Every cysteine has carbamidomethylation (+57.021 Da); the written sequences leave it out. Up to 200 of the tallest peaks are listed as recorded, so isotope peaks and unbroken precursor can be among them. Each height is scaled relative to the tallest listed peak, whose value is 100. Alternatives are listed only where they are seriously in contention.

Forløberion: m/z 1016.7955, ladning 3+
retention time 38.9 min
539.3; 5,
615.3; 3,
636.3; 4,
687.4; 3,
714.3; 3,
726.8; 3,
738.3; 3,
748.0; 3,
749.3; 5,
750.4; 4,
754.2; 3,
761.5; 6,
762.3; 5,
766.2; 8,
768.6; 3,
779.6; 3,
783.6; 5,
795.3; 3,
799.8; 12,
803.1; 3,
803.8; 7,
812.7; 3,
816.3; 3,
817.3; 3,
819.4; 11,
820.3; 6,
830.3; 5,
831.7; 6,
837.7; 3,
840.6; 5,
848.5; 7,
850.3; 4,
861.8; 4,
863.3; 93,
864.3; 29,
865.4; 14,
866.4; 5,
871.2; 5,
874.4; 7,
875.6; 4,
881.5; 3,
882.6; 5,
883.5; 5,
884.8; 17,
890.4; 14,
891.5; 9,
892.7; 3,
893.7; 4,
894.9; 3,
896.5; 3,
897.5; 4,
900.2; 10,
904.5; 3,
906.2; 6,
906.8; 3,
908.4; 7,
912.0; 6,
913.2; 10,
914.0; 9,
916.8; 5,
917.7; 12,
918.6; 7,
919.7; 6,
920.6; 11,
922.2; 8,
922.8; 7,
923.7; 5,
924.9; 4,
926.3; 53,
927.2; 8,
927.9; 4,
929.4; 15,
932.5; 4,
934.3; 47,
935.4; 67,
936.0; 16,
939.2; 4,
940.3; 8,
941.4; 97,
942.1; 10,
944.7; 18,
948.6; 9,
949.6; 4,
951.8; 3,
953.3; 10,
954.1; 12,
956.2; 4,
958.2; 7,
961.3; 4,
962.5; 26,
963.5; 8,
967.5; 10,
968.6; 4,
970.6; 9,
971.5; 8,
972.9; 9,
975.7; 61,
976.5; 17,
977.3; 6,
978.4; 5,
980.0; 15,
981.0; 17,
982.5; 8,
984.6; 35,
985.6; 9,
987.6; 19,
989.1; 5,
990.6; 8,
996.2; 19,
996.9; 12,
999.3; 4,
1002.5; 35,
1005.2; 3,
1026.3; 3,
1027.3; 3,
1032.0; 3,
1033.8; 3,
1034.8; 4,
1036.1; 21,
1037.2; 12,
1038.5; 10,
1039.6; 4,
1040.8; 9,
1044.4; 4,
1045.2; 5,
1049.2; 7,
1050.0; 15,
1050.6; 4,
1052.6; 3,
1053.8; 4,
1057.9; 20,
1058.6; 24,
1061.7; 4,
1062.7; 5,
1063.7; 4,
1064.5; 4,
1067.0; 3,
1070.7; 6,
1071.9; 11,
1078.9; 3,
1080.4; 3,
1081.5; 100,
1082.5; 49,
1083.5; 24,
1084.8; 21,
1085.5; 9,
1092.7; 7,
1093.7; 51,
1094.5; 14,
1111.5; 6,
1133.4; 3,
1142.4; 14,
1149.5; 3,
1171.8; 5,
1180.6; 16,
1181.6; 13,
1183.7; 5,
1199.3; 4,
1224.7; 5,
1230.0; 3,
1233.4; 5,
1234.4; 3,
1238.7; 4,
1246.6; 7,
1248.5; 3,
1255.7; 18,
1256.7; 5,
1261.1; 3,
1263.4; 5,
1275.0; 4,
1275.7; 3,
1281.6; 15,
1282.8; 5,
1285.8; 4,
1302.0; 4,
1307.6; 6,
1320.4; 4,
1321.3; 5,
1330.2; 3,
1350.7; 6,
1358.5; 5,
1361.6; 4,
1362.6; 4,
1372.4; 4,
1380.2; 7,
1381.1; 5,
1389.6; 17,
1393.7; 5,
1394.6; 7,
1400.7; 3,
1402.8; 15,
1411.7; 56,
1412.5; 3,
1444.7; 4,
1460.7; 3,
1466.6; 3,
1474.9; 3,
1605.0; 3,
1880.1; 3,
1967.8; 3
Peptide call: LNPDVNLVDTLNGGEYTVFAPTNAAFDK + an iron(III) ion in place of three protons (+52.911 Da) (site open)
Probability: 0.40
Lower-ranked matches: anything else 0.60
Measured neutral mass: 3047.365 Da
Fragment ions: 539.3 = b5 | 766.2 = y7 or b7 | 863.3 = y8 | 864.3 = y8 M+1 | 884.8 = b16 2+ | 934.3 = y9 | 935.4 = b17 2+ | 975.7 = b18-H2O 2+ or y18-H2O 2+ | 984.6 = y18 2+ or b18 2+ | 1057.9 = b19 2+ | 1081.5 = y10 or b10 | 1093.7 = b20 2+ | 1142.4 = y21 2+ or b21 2+ | 1180.6 = y11 | 1181.6 = y11 M+1 | 1255.7 = y23 2+ | 1281.6 = y12 | 1282.8 = y12 M+1 | 1444.7 = y13

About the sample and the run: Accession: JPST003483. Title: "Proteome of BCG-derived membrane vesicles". The sample analysed here came from Mycobacterium tuberculosis variant bovis BCG. Recorded for this sample: strain: BCG; material: membrane vesicles; extract: SDS-PAGE in-gel tryptic digest. Enzyme: trypsin. Measurements were performed with LTQ Orbitrap Velos Pro as the instrument. Fragments were measured at unit resolution, so match them within 0.5 m/z.